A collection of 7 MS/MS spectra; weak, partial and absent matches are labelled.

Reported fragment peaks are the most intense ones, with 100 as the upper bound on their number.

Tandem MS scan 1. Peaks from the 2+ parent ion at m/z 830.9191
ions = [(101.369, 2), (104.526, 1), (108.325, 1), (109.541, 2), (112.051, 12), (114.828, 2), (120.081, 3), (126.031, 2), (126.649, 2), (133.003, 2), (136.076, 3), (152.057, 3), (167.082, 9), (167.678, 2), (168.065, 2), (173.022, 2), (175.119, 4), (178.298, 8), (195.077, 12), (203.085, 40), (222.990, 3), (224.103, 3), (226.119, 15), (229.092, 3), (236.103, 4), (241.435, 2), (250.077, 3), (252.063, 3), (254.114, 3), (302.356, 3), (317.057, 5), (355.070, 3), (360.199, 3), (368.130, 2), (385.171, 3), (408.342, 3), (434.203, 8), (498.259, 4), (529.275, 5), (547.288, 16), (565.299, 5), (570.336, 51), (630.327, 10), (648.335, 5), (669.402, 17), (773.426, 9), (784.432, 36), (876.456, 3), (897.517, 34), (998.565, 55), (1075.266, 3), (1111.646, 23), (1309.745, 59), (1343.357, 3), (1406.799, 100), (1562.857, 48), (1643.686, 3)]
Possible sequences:
  S(+79.97)SPPTLTIDVPINAR	60%
  SS(+79.97)PPTLTIDVPINAR	40%
The doubt is over which residue is modified.
Fragment ions (best match): 175.119 y(1), 254.114 b(3)-H3PO4, 360.199 y(3), 565.299 b(6)-H3PO4, 570.336 y(5), 669.402 y(6), 784.432 y(7), 897.517 y(8), 998.565 y(9), 1111.646 y(10), 1309.745 y(12), 1406.799 y(13)

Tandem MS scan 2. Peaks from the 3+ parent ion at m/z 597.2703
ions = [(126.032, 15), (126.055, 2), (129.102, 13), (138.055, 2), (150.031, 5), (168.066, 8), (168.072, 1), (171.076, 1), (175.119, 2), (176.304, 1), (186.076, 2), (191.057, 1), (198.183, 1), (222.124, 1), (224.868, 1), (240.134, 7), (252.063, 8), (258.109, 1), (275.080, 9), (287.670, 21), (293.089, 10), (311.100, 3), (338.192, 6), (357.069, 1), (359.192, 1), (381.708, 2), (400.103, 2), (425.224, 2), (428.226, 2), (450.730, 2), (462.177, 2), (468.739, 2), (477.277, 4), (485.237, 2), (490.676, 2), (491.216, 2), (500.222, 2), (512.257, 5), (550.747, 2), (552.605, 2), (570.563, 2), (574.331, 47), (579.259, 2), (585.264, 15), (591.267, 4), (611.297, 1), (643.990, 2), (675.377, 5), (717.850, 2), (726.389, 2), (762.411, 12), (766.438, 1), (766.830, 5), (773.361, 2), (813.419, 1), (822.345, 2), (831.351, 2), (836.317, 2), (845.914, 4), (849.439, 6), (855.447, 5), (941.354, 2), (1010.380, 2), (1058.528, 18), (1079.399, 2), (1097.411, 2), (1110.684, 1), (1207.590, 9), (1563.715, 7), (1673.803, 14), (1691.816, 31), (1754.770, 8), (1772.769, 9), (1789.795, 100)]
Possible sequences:
  KETGS(+79.97)PSSSSSTPSSKR	98%
Fragment ions: 175.119 y(1), 240.134 b(2)-H2O, 287.670 y(5)²⁺, 338.192 y(6)²⁺, 359.192 b(3), 381.708 y(7)²⁺, 425.224 y(8)²⁺, 462.177 b(9)-H2O²⁺, 468.739 y(9)²⁺, 477.277 y(4), 485.237 b(5)-H3PO4, 512.257 y(10)²⁺, 574.331 y(5), 591.267 parent-H2O³⁺, 675.377 y(6), 717.850 y(15)-H3PO4²⁺, 762.411 y(7), 766.830 y(15)²⁺, 822.345 y(16)-H2O²⁺, 831.351 y(16)²⁺, 836.317 b(8)-H2O, 849.439 y(8), 941.354 b(9), 1010.380 b(10)-H2O, 1097.411 b(11)-H2O, 1207.590 y(12), 1563.715 y(16)-H3PO4, 1789.795 parent

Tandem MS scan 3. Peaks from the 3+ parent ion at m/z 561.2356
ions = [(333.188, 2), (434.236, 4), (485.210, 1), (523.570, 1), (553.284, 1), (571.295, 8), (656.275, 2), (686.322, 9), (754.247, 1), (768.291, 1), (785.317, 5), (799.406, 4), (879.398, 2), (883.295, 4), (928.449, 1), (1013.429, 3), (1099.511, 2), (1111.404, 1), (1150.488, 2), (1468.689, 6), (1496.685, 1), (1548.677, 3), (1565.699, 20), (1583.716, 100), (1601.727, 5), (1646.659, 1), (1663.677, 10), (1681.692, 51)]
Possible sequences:
  DRSGS(+79.97)GNELDHTGTR	50%
  DRS(+79.97)GSGNELDHTGTR	50%
The doubt is over which residue is modified.
Fragment ions (best match): 333.188 y(3), 434.236 y(4), 485.210 b(5)-H3PO4, 553.284 y(5)-H2O, 571.295 y(5), 656.275 b(7)-H3PO4, 686.322 y(6), 754.247 b(7), 785.317 b(8)-H3PO4, 799.406 y(7), 883.295 b(8), 928.449 y(8), 1013.429 b(10)-H3PO4, 1099.511 y(10), 1111.404 b(10), 1150.488 b(11)-H3PO4, 1468.689 y(14)-H3PO4, 1681.692 parent

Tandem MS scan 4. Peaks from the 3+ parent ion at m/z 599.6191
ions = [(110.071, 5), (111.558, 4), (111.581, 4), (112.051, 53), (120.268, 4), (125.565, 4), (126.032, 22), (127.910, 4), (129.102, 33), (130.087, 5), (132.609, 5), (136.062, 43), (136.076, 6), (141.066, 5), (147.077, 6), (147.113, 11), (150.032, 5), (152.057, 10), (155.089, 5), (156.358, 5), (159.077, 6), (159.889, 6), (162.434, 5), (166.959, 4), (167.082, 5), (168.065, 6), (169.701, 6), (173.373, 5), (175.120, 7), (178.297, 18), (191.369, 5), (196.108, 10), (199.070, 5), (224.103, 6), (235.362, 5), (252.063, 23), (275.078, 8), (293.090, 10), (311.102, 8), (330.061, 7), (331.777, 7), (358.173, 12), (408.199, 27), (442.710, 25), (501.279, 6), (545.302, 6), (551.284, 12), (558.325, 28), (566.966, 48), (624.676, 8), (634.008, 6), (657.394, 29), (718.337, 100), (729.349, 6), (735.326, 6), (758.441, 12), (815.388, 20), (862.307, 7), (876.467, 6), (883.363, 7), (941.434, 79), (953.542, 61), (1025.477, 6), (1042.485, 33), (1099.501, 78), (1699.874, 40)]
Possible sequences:
  KLTGSAVTGS(+79.97)PPSNSGEK	90%
Fragment ions: 129.102 y(1)-H2O, 130.087 y(1)-NH3, 147.113 y(1), 408.199 y(8)²⁺, 442.710 y(9)-H3PO4²⁺, 558.325 b(6), 566.966 parent-H3PO4³⁺, 657.394 b(7), 718.337 y(7), 729.349 y(16)-H3PO4²⁺, 758.441 b(8), 815.388 y(8), 941.434 y(10)-H3PO4, 1042.485 y(11)-H3PO4

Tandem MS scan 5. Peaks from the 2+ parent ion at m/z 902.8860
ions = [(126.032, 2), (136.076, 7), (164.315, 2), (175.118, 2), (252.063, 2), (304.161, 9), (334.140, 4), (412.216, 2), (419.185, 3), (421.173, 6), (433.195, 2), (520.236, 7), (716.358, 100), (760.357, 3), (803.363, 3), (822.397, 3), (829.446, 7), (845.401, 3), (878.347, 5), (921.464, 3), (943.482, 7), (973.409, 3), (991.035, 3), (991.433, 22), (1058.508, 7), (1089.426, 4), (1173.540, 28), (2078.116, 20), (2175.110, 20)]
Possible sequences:
  S(+79.97)TYSLDDNIPVTDER	50%
  STYS(+79.97)LDDNIPVTDER	30%
  ST(+79.97)YSLDDNIPVTDER	20%
The doubt is over which residue is modified.
Fragment ions (best match): 136.076 imm Y, 175.118 y(1), 304.161 y(2), 334.140 b(3)-H3PO4, 419.185 y(3), 421.173 b(4)-H3PO4, 520.236 y(4), 716.358 y(6), 760.357 y(13)-NH3²⁺, 829.446 y(7), 878.347 b(8)-H3PO4, 943.482 y(8), 991.433 b(9)-H3PO4, 1058.508 y(9), 1089.426 b(9), 1173.540 y(10)

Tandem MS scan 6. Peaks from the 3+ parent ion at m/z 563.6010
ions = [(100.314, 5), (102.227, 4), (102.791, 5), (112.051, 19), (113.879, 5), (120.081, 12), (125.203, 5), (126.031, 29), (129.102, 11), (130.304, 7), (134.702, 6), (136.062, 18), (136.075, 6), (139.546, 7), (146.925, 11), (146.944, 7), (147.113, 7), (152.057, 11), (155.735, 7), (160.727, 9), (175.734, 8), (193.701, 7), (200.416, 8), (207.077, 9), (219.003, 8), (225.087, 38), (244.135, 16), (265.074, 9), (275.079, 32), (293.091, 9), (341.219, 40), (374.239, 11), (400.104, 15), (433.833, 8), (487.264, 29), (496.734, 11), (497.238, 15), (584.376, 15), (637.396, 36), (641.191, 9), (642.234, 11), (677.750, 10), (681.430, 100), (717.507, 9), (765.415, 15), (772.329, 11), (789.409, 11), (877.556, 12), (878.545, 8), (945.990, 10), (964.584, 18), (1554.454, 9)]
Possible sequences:
  KS(+79.97)SFELLESTPGASR	25%
  KSS(+79.97)FELLESTPGASR	15%
  KDHENDNASSNKTTK	10%
  KSSFELLES(+79.97)TPGASR	5%
  something unlisted	45%
Fragment ions (best match): 120.081 imm F, 139.546 b(2)-H2O²⁺, 244.135 y(5)²⁺, 487.264 y(5), 772.329 b(6)

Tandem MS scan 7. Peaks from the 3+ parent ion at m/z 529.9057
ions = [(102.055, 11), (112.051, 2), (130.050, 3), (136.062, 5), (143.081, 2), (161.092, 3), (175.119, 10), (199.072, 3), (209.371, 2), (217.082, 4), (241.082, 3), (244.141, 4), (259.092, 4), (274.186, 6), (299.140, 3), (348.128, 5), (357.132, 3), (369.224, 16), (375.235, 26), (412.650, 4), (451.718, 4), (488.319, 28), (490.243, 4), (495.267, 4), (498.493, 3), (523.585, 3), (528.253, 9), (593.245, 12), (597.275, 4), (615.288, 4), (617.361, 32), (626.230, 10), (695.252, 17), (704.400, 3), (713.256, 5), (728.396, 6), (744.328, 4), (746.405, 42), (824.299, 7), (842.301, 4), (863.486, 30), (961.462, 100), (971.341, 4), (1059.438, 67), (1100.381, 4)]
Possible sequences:
  RSS(+79.97)TNSEEEITVR	70%
  RSST(+79.97)NSEEEITVR	20%
  RS(+79.97)STNSEEEITVR	5%
The doubt is over which residue is modified.
Fragment ions (best match): 102.055 imm E, 175.119 y(1), 199.072 SE-H2O internal, 217.082 SE internal, 241.082 EE-H2O internal, 244.141 b(2), 259.092 EE internal, 274.186 y(2), 348.128 b(6)-H2O²⁺, 357.132 b(6)²⁺, 375.235 y(3), 412.650 b(7)-H2O²⁺, 488.319 y(4), 528.253 b(5)-H3PO4, 615.288 b(6)-H3PO4, 617.361 y(5), 626.230 b(5), 695.252 b(6)-H2O, 713.256 b(6), 728.396 y(6)-H2O, 744.328 b(7)-H3PO4, 746.405 y(6), 824.299 b(7)-H2O, 842.301 b(7), 971.341 b(8), 1100.381 b(9)

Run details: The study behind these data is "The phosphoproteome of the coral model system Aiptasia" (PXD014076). Sampled organism(s): Exaiptasia diaphana. Urea lysis, FASP trypsin/Lys-C digestion, high pH reversed-phase fractionation, TiO2 phosphopeptide enrichment, nanoLC on C18 with Q Exactive HF (DDA) or Orbitrap Fusion Lumos (DIA). Proteins were cut into peptides with trypsin. Peaks come from MaxQuant's processed lists, in which most multiply charged fragments are given as 1+.